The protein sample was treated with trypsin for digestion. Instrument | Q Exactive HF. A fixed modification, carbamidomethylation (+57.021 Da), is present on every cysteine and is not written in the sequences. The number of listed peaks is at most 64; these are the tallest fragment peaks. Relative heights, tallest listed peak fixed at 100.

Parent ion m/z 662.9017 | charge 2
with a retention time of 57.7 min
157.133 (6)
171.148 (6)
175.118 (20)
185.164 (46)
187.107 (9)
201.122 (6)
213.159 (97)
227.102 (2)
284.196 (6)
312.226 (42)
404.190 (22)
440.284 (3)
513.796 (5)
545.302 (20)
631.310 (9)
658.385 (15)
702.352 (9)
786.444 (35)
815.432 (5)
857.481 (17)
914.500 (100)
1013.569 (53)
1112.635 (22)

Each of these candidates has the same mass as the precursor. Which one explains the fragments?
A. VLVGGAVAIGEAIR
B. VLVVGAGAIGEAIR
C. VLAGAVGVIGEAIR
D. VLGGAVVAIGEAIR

Answer: B
The counts of b and y ions that match are 7 for A, 10 for B, 6 for C and 5 for D.

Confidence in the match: 99%
Ion assignments: 175.12 y1 | 185.16 a2 | 213.16 b2 | 312.23 b3 | 545.30 y5 | 658.39 y6 | 786.44 y8 | 857.48 y9 | 914.50 y10 | 1013.57 y11 | 1112.64 y12